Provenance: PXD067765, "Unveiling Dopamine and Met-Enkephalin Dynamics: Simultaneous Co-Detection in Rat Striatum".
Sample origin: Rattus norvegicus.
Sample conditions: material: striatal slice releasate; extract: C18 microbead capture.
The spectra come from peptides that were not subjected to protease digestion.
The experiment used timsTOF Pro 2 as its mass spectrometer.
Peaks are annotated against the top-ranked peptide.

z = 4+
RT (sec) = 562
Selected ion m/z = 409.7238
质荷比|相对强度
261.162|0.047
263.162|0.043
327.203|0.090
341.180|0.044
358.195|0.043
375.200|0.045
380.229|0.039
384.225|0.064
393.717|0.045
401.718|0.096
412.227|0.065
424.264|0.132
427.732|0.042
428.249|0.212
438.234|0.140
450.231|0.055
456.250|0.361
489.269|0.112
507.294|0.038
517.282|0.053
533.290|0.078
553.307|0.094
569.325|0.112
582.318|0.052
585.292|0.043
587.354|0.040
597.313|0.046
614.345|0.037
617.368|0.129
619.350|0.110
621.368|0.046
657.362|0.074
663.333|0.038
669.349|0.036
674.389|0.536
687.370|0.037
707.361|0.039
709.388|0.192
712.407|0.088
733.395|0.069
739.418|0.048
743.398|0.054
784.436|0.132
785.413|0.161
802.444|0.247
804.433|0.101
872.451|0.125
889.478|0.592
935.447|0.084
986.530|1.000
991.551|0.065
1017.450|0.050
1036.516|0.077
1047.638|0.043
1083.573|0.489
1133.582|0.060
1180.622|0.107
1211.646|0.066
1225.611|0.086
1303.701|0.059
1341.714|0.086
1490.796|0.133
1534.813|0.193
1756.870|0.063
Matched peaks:
- a3, 327.203
- int(GRGL), 384.225
- y8²⁺, 401.718
- b4-H2O, 438.234
- b4, 456.250
- y5, 489.269
- y11-H2O²⁺, 533.290
- b5, 553.307
- y12-NH3²⁺, 582.318
- y6, 617.368
- y7-NH3, 657.362
- y7, 674.389
- b14²⁺, 709.388
- y8-H2O, 784.436
- y8-NH3, 785.413
- y8, 802.444
- y9-NH3, 872.451
- y9, 889.478
- y10, 986.530
- y11, 1083.573
- y12, 1180.622
- y15, 1534.813
Sequence: TPRTPPPSQGKGRGLS, 0.99
Mods: none | Precursor error: -11.7 ppm | Matched intensity: 65% | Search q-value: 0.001 | Observed mass: 1634.866 Da